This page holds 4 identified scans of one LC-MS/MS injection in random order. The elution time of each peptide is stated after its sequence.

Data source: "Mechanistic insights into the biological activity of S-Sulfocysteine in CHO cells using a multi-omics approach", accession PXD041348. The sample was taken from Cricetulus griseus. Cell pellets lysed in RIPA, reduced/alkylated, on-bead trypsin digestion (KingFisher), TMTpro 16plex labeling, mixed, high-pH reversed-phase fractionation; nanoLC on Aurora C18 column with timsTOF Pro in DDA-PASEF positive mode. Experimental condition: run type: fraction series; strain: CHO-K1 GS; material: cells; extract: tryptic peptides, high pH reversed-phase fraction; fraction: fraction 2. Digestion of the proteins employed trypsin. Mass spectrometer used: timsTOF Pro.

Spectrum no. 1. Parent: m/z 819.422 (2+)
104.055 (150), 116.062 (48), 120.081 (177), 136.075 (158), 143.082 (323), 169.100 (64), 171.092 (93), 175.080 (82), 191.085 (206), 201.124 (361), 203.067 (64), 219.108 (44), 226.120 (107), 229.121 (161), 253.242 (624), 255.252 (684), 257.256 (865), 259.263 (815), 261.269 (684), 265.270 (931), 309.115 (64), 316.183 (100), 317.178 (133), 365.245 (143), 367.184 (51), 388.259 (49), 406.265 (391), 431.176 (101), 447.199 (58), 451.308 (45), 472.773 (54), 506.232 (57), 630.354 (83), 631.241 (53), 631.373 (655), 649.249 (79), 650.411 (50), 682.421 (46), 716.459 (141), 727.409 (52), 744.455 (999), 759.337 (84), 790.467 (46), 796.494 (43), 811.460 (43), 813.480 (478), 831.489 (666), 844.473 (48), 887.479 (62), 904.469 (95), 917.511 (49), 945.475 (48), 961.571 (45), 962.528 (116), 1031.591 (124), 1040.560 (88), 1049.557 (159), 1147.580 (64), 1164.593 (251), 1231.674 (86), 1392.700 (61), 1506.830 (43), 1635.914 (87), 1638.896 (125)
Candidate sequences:
#1 [TMTpro]-TPQISMSDIDLN (0.99)
Fragment assignments: 104.055 -> immonium M | 229.121 -> y2-17 | 406.265 -> b1 | 431.176 -> int(SDID) | 631.373 -> b3 | 716.459 -> a4 | 744.455 -> b4 | 813.480 -> b5-18 | 831.489 -> b5 | 962.528 -> b6 | 1049.557 -> b7 | 1164.593 -> b8 | 1392.700 -> b10
RT (min): 132.0

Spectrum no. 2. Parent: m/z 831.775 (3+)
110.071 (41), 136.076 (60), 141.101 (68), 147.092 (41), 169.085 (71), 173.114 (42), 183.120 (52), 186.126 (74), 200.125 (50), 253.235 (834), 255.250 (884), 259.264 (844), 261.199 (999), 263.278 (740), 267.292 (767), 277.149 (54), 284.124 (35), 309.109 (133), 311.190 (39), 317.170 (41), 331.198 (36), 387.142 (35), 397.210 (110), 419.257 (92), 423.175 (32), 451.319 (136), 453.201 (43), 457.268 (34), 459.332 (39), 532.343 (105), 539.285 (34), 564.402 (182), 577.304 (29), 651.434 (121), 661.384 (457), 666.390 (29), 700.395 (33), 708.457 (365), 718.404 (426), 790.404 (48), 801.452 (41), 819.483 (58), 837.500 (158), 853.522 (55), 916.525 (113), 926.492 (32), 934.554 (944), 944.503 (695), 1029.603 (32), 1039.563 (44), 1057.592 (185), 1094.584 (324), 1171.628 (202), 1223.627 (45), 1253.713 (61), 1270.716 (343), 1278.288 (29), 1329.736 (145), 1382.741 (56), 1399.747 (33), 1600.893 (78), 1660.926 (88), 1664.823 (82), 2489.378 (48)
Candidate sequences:
#1 [TMTpro]-NIEGPELNVEC[Carbamidomethyl]PEGSLK[TMTpro] (0.99)
Fragment assignments: 284.124 -> int(EGP) | 397.210 -> int(IEGP) | 419.257 -> b1 | 451.319 -> y1 | 532.343 -> b2 | 539.285 -> y7-17^2 | 564.402 -> y2 | 651.434 -> y3 | 661.384 -> b3 | 700.395 -> b4-18 | 708.457 -> y4 | 718.404 -> b4 | 819.483 -> y5-18 | 837.500 -> y5 | 926.492 -> b6-18 | 934.554 -> y6 | 944.503 -> b6 | 1039.563 -> b7-18 | 1057.592 -> b7 | 1094.584 -> y7 | 1171.628 -> b8 | 1223.627 -> y8 | 1399.747 -> b10
RT (min): 117.1

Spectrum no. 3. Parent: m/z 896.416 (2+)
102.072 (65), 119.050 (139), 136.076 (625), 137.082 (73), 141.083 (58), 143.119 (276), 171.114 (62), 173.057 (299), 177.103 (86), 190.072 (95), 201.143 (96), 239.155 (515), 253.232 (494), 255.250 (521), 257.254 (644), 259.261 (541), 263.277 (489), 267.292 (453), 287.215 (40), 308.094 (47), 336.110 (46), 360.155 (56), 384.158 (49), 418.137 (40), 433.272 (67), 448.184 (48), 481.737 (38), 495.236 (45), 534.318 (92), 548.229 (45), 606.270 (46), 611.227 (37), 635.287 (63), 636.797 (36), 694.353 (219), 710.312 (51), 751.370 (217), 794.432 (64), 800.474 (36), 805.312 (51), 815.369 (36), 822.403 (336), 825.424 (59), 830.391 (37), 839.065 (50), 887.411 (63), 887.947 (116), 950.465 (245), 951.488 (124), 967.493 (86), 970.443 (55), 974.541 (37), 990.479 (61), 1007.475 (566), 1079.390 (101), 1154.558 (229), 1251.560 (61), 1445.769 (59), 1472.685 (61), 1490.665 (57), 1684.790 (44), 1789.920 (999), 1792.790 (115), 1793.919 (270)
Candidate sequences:
#1 [TMTpro]-GATC[Carbamidomethyl]GAQGFDYGLGN (0.99)
Fragment assignments: 136.076 -> immonium Y | 173.057 -> y2-17 | 433.272 -> b2 | 448.184 -> int(QGFD) | 534.318 -> b3 | 694.353 -> b4 | 751.370 -> b5 | 822.403 -> b6 | 887.411 -> prec-18^2 | 950.465 -> b7 | 970.443 -> y9 | 990.479 -> b8-17 | 1007.475 -> b8 | 1154.558 -> b9 | 1251.560 -> b10-18
RT (min): 104.9

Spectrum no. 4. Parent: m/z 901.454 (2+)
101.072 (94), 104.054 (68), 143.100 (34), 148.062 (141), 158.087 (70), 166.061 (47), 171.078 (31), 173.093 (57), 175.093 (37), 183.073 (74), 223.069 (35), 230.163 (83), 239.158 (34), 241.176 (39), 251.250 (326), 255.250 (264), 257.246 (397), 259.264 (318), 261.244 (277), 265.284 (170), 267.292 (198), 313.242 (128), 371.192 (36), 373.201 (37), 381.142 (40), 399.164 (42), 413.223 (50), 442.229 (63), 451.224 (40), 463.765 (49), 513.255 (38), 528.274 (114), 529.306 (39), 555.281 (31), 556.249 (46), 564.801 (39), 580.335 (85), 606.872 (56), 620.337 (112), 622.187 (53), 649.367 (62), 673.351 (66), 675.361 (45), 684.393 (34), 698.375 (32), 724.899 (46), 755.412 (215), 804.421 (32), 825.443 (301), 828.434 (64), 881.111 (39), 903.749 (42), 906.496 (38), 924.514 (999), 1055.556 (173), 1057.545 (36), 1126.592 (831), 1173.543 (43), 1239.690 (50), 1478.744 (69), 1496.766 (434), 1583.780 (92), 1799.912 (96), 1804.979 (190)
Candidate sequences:
#1 [TMTpro]-FQSSAVMALQEASE (0.99)
Fragment assignments: 101.072 -> immonium Q | 104.054 -> immonium M | 148.062 -> y1 | 371.192 -> int(LQE) | 442.229 -> int(ALQE) | 580.335 -> b2 | 649.367 -> b3-18 | 825.443 -> b5 | 906.496 -> b6-18 | 924.514 -> b6 | 1055.556 -> b7 | 1126.592 -> b8 | 1239.690 -> b9 | 1478.744 -> b11-18 | 1496.766 -> b11
RT (min): 134.0